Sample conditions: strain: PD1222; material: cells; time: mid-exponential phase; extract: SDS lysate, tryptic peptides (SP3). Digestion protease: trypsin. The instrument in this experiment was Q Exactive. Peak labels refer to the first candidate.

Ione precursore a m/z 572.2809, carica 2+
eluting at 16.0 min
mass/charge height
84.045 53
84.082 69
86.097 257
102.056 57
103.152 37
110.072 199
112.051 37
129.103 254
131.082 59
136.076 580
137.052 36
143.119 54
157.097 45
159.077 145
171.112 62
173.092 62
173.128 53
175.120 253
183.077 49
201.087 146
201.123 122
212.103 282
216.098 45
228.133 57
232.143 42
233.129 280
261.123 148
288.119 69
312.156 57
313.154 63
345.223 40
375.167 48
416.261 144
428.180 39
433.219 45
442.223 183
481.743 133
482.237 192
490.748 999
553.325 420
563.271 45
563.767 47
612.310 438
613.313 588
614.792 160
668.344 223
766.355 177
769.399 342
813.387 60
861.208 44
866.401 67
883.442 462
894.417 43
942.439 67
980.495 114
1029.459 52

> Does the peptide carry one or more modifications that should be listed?
The answer is no.

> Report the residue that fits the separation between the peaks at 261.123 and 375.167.
Spacing 114.044 -> asparagine (N), residue mass 114.043.

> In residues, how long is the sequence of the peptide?
Length: 10 residues.

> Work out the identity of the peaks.
- y1 +R, 175.120
- y3 +GL, 345.223
- y4 +A, 416.261
- y5 +H, 553.325
- y6 +D, 668.344
- y7 +T, 769.399
- y8 +N, 883.442
- y8 2+, 442.223
- y9 +P, 980.495
- y9 2+, 490.748
- b2 +YP, 261.123
- b3 +N, 375.167
- y8-NH3, 866.401
- y8-H2O 2+, 433.219
- y9-H2O 2+, 481.743
- y9-NH3 2+, 482.237
- a2, 233.129
- prec-H2O 2+, 563.271
- prec-NH3 2+, 563.767
- int GL-CO, 143.119
- int GL, 171.112
- int PN, 212.103
- int NT, 216.098
- int PNTD, 428.180
- immonium L/I, 86.097
- immonium H, 110.072
- immonium Y, 136.076

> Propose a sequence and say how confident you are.
* YPNTDHAGLR (confident, 99%)

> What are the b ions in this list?
b2 and b3.

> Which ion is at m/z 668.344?
Ion y6 is the peak at m/z 668.344: the last 6 residues (DHAGLR), charge 1+.

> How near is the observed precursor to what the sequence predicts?
m/z calculated: 572.2807. Resulting error: +0.3 ppm.

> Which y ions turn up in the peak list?
y1, y3, y4, y5, y6, y7, y8 and y9.